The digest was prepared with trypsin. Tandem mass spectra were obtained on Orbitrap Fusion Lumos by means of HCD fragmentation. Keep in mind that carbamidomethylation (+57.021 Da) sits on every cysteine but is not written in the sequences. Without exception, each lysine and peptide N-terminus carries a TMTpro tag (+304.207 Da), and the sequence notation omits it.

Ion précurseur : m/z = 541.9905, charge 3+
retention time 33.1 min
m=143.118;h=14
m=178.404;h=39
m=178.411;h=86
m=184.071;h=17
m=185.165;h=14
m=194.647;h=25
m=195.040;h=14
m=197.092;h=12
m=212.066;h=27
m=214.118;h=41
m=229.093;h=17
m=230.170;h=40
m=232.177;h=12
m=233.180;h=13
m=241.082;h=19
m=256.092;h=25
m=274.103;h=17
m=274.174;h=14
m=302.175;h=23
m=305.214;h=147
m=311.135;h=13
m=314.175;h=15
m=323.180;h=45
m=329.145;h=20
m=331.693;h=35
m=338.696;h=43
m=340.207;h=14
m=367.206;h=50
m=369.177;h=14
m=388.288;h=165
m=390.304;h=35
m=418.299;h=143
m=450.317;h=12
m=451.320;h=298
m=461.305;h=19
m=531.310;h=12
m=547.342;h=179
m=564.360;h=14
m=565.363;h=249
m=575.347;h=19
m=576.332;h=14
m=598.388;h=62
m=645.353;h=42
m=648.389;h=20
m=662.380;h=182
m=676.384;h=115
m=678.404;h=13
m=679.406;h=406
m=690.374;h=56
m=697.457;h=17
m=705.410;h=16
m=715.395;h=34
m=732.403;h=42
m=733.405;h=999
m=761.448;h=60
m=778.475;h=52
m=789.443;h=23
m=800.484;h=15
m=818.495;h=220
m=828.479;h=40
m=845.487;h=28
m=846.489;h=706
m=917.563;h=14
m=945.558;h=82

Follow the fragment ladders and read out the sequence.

Charge 3+ and m/z 541.9905 put the neutral mass of the precursor at 1622.950 Da.

The y ions, taken from the C-terminus, build up from water plus a proton (19.018):
y1 451.320: +432.302 = K(+304.21)
y2 565.363: +114.043 = N
y3 679.406: +114.043 = N
y4 778.475: +99.069 = V
Remaining mass between the last y ion and MH+: 845.48 = a gap (residues unknown)

Stepping through the b ions from the N-terminus, beginning from a proton (1.007):
b1 418.299: +417.292 = L/I with the terminal +304.21
b2 547.342: +129.043 = E
b3 676.384: +129.042 = E
b4 733.405: +57.021 = G
b5 846.489: +113.084 = L/I
b6 945.558: +99.069 = V
Interval from the last b ion to the full peptide (MH+ less H2O): 660.39 = a gap (residues unknown)

Match: LEEGLVNNK, calculated mass 1622.949 Da. Note that the steps do not separate L from I.

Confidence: 0.99
Peaks accounted for: 214.118 -> int. VN, 229.093 -> int. NN, 305.214 -> whole tag, 331.693 -> y3-NH3(2+), 340.207 -> y3(2+), 390.304 -> a1, 418.299 -> b1, 451.320 -> y1, 547.342 -> b2, 565.363 -> y2, 648.389 -> a3, 662.380 -> y3-NH3, 676.384 -> b3, 679.406 -> y3, 705.410 -> a4, 715.395 -> b4-H2O, 733.405 -> b4, 761.448 -> y4-NH3, 778.475 -> y4, 818.495 -> a5, 828.479 -> b5-H2O, 846.489 -> b5, 917.563 -> a6, 945.558 -> b6